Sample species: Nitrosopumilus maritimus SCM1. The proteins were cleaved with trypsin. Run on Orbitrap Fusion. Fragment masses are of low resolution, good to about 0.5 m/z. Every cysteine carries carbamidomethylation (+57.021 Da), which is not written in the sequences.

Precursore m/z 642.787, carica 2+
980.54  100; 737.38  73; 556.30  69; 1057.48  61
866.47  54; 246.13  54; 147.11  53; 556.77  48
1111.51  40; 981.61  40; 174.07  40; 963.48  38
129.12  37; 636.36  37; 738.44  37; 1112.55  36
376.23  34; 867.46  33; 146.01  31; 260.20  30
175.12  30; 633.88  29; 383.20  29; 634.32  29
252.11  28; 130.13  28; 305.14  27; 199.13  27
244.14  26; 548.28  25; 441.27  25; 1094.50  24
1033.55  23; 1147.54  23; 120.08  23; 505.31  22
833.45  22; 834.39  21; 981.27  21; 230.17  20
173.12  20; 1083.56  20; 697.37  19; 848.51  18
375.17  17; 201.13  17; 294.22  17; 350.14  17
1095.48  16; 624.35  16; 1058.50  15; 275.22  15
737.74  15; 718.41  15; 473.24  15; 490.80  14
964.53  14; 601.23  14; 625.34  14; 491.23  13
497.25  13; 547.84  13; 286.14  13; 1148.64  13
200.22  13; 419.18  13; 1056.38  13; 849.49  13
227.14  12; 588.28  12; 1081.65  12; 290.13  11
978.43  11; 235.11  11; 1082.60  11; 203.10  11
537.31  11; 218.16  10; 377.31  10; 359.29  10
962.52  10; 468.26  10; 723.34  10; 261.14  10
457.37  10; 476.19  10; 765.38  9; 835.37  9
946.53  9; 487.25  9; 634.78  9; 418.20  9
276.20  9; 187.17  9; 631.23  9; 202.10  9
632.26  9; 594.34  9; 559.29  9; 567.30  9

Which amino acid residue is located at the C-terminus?
K, lysine.

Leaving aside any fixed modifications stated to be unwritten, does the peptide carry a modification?
Yes. Modification(s): acetylation on the N-terminus.

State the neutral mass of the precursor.
1283.559 Da = 2 × (m/z − 1.00728).

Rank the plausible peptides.
[Acetyl]-MMNETMETKK, 99%

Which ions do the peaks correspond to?
* 980.54 = y8
* 737.38 = y6
* 556.30 = y9^2
* 866.47 = y7
* 147.11 = y1
* 1111.51 = y9
* 174.07 = b1
* 129.12 = y1-18
* 636.36 = y5
* 376.23 = y3
* 867.46 = y7+i
* 146.01 = a1
* 633.88 = prec-18^2
* 305.14 = b2
* 548.28 = b4
* 1094.50 = y9-17
* 505.31 = y4
* 1095.48 = y9-17+i
* 275.22 = y2
* 490.80 = y8^2
* 419.18 = b3
* 377.31 = y3+i
* 487.25 = y4-18
* 631.23 = b5-18

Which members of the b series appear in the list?
b1, b2, b3 and b4.